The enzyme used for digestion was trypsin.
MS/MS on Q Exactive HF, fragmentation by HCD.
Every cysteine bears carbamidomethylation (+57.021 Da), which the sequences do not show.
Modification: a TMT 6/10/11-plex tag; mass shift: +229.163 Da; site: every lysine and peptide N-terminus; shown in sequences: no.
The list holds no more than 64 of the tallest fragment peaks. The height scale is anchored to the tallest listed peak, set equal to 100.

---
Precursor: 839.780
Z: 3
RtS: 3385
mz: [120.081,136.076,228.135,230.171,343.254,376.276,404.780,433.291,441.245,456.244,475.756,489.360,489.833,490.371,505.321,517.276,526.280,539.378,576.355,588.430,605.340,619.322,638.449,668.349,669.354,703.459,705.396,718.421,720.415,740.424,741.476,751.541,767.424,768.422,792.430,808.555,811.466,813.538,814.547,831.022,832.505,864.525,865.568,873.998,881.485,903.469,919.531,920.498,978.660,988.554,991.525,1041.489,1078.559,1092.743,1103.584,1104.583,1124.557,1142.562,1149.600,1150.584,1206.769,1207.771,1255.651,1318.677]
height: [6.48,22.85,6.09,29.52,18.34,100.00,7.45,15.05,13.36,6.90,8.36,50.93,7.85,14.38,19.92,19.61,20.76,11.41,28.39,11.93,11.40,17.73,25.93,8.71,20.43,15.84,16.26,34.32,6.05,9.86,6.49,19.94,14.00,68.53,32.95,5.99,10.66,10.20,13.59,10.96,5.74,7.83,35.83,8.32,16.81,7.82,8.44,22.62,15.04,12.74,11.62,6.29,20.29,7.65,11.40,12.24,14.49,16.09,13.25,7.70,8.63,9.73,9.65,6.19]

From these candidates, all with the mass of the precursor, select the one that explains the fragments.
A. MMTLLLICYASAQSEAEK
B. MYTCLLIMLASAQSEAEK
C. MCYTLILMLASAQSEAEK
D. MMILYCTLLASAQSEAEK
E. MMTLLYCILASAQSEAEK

MMILYCTLLASAQSEAEK (D). Matched fragment ions of the b and y series: 9 for A, 10 for B, 10 for C, 14 for D and 11 for E.

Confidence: 99%
Fragment annotation: Y immonium at 136.08; intact tag at 230.17; y1 at 376.28; y2 at 505.32; y3 at 576.36; b3 at 605.34; y4 at 705.40; b4 at 718.42; y5 at 792.43; b5 at 881.49; y6-NH3 at 903.47; y6 at 920.50; y7 at 991.53; y8 at 1078.56; b7-H2O at 1124.56; b7 at 1142.56; y9 at 1149.60; b8 at 1255.65